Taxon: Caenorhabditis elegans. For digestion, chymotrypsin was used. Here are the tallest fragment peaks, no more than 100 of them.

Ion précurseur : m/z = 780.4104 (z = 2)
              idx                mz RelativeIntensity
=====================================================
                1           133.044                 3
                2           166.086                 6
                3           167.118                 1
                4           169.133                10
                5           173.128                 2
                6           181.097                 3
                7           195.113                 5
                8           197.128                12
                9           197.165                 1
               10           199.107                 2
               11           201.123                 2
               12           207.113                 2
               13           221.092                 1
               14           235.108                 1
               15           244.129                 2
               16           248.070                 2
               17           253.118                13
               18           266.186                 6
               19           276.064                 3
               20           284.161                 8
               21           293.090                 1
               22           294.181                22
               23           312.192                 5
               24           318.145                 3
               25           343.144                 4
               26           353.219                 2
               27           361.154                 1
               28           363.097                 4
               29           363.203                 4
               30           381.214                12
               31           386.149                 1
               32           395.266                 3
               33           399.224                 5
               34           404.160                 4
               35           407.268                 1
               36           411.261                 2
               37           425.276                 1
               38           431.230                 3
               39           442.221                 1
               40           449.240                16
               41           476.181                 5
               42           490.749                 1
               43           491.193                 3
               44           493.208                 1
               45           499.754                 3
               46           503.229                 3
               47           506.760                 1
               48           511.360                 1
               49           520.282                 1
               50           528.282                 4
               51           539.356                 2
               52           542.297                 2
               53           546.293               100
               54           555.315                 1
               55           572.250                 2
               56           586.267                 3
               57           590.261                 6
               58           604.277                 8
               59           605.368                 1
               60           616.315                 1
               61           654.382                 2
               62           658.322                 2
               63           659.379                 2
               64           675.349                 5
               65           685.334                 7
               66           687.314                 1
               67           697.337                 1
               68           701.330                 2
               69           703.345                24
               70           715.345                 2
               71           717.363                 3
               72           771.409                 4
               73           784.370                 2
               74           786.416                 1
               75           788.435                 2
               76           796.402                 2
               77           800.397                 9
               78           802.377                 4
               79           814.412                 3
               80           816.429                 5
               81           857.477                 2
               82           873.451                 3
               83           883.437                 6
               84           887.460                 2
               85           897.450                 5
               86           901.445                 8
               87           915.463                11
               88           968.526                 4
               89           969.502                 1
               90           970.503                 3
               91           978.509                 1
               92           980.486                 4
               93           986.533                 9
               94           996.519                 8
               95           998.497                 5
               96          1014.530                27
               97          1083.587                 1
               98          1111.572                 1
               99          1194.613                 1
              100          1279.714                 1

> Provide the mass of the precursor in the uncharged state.
Multiplying (m/z − 1.00728) by 2 gives a neutral mass of 1558.806 Da.

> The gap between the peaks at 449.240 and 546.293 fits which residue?
Measured gap 97.053 versus residue mass 97.053: a match to proline (P).

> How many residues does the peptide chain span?
14 amino acid residues.

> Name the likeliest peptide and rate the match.
ISC[Carbamidomethyl]DKVPTLPPVSF
Match probability: 99%
Other contenders: -

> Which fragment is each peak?
133.04 [immonium C(cam)], 166.09 [y1], 167.12 [int PP-CO], 169.13 [int VP-CO], 173.13 [a2], 181.10 [int PT-H2O], 195.11 [int PP], 197.13 [int VP], 199.11 [int PT], 201.12 [b2], 235.11 [y2-H2O], 244.13 [int DK], 248.07 [int SC[Carbamidomethyl]], 253.12 [y2], 276.06 [int C[Carbamidomethyl]D], 284.16 [int PVS], 294.18 [int PPV], 312.19 [int PTL], 343.14 [b3-H2O], 361.15 [b3], 363.10 [int SC[Carbamidomethyl]D], 381.21 [int PPVS], 404.16 [int C[Carbamidomethyl]DK], 407.27 [int LPPV], 411.26 [int VPTL], 431.23 [y4-H2O], 442.22 [b8-H2O++], 449.24 [y4], 476.18 [b4], 491.19 [int SC[Carbamidomethyl]DK], 503.23 [int C[Carbamidomethyl]DKV], 528.28 [y5-H2O], 546.29 [y5], 586.27 [b5-H2O], 604.28 [b5], 605.37 [int PTLPPV], 659.38 [y6], 675.35 [a6], 685.33 [b6-H2O], 703.35 [b6], 771.41 [p-H2O++], 800.40 [b7], 857.48 [y8], 873.45 [a8], 883.44 [b8-H2O], 901.45 [b8], 986.53 [a9], 996.52 [b9-H2O], 1014.53 [b9]

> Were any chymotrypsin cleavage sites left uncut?
None were missed.

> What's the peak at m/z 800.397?
m/z 800.397 is assigned as b7, that is, the first 7 residues (ISCDKVP), charge 1+.

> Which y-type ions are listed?
y1, y2, y4, y5, y6 and y8.

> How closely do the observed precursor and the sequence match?
By calculation the m/z is 780.4105, which means an error of -0.2 ppm.